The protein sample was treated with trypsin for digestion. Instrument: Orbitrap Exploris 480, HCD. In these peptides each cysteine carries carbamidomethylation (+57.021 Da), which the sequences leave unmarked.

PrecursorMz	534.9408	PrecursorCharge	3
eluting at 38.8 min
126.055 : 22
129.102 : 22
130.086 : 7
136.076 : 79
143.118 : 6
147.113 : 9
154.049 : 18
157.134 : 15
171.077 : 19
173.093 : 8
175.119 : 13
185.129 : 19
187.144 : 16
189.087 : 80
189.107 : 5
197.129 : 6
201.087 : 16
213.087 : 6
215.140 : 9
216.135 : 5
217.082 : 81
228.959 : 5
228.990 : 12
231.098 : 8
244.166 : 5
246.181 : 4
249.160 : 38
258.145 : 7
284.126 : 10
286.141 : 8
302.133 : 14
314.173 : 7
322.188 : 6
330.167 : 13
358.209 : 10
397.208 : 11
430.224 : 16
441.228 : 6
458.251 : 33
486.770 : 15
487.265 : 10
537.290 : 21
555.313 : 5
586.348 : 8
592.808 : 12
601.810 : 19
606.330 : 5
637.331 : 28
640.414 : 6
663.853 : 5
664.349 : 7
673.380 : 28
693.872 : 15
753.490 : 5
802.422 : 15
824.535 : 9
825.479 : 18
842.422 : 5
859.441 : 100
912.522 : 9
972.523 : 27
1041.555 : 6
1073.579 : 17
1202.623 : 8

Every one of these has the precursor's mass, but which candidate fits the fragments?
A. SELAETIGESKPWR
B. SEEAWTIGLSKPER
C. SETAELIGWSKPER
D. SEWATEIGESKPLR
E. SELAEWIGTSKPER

A, SELAETIGESKPWR.

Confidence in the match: high, 99%
Annotated peaks: 157.134 is internal LA-CO, 173.093 is internal AE-CO, 175.119 is y1+, 185.129 is internal LA, 187.144 is internal TI-CO, 189.087 is a2+, 197.129 is internal TI-H2O, 201.087 is internal AE, 213.087 is internal ET-H2O, 215.140 is internal TI, 216.135 is internal SK, 217.082 is b2+, 231.098 is internal ET, 284.126 is internal AET-H2O, 302.133 is internal AET, 314.173 is internal ELA, 330.167 is b3+, 430.224 is y7++, 441.228 is y3-NH3+, 458.251 is y3+, 486.770 is y8++, 537.290 is y9++, 586.348 is y4+, 592.808 is y10-H2O++, 601.810 is y10++, 637.331 is y11++, 673.380 is y5+, 693.872 is y12++, 802.422 is y6+, 842.422 is y7-NH3+, 859.441 is y7+, 972.523 is y8+, 1073.579 is y9+, 1202.623 is y10+